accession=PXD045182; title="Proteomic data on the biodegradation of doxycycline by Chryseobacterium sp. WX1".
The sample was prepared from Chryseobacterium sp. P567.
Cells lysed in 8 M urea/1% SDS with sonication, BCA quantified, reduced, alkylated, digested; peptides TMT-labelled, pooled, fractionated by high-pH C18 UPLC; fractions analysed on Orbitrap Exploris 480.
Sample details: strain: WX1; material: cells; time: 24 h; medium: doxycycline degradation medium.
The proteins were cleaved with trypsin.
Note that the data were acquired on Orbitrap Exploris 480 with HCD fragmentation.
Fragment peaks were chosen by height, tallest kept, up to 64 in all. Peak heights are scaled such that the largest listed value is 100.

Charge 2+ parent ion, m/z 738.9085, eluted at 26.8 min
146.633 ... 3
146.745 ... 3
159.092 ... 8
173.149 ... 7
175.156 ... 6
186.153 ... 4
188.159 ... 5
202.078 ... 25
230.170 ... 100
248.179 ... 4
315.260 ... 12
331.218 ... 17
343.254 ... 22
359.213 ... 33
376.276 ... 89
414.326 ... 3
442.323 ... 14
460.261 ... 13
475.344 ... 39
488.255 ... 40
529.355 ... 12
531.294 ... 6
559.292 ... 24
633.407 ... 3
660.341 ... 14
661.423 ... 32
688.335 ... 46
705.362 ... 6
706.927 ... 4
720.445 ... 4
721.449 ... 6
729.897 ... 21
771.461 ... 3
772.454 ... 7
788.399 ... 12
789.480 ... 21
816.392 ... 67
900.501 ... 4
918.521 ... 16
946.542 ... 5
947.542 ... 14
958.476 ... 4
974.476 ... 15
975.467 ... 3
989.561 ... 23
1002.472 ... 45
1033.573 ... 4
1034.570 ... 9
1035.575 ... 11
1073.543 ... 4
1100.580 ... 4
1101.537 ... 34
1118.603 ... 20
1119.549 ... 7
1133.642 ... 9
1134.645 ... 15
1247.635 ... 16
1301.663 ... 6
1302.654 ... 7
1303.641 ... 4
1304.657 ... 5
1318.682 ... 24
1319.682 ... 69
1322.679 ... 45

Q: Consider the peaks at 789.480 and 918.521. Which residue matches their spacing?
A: The separation is 129.041, consistent with glutamate (E) at residue mass 129.043.

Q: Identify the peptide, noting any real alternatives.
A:
1) [TMT6plex]-EEAEQWVK[TMT6plex] - 0.99

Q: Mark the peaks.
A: 230.17 = whole tag | 376.28 = y(1) | 816.39 = b(5) | 688.34 = b(4) | 1002.47 = b(6) | 488.26 = b(2) | 475.34 = y(2) | 1101.54 = b(7) | 359.21 = b(1) | 661.42 = y(3) | 559.29 = b(3) | 989.56 = y(6) | 789.48 = y(4) | 729.90 = parent-H2O 2+ | 1118.60 = y(7) | 331.22 = a(1) | 918.52 = y(5) | 974.48 = a(6) | 660.34 = a(4) | 460.26 = a(2) | 788.40 = a(5) | 159.09 = Imm-W | 772.45 = y(4)-NH3 | 531.29 = a(3) | 1073.54 = a(7)

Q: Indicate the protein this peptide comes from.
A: YCII-related domain-containing protein (EU348_12395, A0A411DNL5, Chryseobacterium indologenes), residues 111 to 118 (shared; other genes: 1).

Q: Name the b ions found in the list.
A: b1, b2, b3, b4, b5, b6 and b7.

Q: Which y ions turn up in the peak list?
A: y1, y2, y3, y4, y5, y6 and y7.